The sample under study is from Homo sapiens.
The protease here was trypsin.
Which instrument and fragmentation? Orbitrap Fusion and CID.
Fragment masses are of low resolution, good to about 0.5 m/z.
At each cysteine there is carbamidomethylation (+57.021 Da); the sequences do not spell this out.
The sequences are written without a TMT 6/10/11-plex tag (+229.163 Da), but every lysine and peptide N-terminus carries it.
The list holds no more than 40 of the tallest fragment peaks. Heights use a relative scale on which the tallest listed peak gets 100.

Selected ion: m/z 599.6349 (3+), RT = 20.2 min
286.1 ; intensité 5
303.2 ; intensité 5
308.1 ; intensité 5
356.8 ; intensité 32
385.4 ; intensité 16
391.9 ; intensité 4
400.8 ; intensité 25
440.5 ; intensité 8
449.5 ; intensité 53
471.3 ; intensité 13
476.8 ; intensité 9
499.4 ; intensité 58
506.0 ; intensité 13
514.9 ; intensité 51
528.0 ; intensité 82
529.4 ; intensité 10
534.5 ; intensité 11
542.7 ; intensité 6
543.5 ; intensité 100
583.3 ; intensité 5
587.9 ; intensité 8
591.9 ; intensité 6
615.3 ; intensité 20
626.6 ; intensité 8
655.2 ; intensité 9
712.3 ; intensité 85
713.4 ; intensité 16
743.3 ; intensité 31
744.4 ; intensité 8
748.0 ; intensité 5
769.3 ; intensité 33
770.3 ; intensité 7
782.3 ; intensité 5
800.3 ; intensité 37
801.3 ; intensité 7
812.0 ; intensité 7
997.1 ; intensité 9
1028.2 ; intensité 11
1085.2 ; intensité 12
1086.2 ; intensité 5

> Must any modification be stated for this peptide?
None to report.

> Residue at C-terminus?
R, arginine.

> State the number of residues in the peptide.
Length: 18 residues.

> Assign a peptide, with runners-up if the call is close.
GEAGAQGPMGPSGPAGAR (prob. 99%)

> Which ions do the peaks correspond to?
286.1 y3-17, 303.2 y3, 356.8 y8^2, 385.4 y9^2, 400.8 b7^2, 471.3 y5, 499.4 y11^2, 514.9 b9^2, 528.0 y6 or y12^2, 534.5 b10-18^2, 543.5 b10^2, 615.3 y7 or b5, 712.3 y8 or b14^2, 743.3 b6, 744.4 b6 M+1, 748.0 b15^2, 769.3 y9, 770.3 y9 M+1, 782.3 b7-18, 800.3 b7, 801.3 b7 M+1, 812.0 b17^2, 1028.2 b9, 1085.2 b10, 1086.2 b10 M+1

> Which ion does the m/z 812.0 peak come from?
Assignment for m/z 812.0: b17^2, i.e. the first 17 residues (GEAGAQGPMGPSGPAGA), charge 2+.